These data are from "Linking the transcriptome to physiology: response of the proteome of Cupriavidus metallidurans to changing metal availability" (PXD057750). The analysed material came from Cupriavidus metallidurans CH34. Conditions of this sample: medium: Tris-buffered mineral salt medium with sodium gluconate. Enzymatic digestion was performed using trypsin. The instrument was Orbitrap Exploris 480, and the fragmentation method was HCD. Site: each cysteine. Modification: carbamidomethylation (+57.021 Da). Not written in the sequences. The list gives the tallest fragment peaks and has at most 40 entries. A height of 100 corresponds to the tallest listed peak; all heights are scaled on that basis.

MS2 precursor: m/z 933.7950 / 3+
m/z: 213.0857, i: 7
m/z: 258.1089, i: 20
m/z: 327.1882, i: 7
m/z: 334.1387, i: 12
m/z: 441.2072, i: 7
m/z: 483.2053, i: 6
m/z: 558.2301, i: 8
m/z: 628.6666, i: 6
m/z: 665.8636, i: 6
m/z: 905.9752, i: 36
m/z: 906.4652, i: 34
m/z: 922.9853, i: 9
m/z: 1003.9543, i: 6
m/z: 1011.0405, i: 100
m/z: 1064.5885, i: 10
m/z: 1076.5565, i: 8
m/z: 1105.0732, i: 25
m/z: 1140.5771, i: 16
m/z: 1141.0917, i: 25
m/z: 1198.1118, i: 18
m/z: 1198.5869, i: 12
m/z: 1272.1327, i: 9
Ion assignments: {"258.11": "b3", "334.14": "AFD internal", "905.98": "y18(2+)", "1011.04": "y20(2+)", "1064.59": "y12", "1076.56": "y21(2+)", "1105.07": "y22(2+)", "1140.58": "y23(2+)", "1198.11": "y24(2+)"}
Possible identities: {"DAAFDAGMPIPAQMYRPGAAGPVATPAR": "90%"}
PTMs: none | Molecular formula: C123H191N35O36S2 | Theoretical neutral mass: 2798.3632 Da | Mass error: -0.0 ppm | Intensity explained: 63% | Cleavages seen: 8 of 27 | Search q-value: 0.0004 | Source protein: Enzyme (Rmet_4770, Q1LDZ4) | Measured neutral mass: 2798.363 Da | Stretches of unproven order: D1-A3, P9-I10, P11-R16, P17-R28